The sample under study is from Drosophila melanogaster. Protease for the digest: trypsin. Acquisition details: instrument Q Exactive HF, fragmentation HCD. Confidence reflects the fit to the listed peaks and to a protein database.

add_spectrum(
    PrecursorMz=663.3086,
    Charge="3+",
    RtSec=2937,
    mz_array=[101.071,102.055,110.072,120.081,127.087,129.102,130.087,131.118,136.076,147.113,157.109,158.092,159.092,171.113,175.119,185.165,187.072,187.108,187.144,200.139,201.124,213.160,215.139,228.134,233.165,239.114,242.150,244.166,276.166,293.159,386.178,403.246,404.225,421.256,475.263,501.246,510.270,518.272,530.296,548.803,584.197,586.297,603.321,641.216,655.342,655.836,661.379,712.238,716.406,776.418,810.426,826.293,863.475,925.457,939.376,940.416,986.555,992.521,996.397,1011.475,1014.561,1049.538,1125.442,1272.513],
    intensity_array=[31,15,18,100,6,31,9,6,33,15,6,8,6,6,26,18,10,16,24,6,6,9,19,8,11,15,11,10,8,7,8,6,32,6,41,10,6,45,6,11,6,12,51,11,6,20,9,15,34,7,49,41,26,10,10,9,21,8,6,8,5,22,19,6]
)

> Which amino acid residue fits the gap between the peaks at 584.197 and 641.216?
The observed gap, 57.019, agrees with the residue mass of glycine (G), 57.021.

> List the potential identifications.
THDDDGANLGEFLQAGATR
Assignment confidence: very strong, 99%

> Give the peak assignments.
175.119 -> y1, 276.166 -> y2, 404.225 -> y4, 475.263 -> y5, 603.321 -> y6, 716.406 -> y7, 863.475 -> y8, 992.521 -> y9, 1049.538 -> y10, 239.114 -> b2, 584.197 -> b5, 641.216 -> b6, 826.293 -> b8, 939.376 -> b9, 996.397 -> b10, 1125.442 -> b11, 1272.513 -> b12, 157.109 -> y1-18, 158.092 -> y1-17, 586.297 -> y6-17, 293.159 -> y6-18(2+), 171.113 -> int. LG, 187.072 -> int. GE, 200.139 -> int. NL-28, 228.134 -> int. NL, 242.150 -> int. LQ, 101.071 -> imm. Q, 102.055 -> imm. E, 110.072 -> imm. H, 120.081 -> imm. F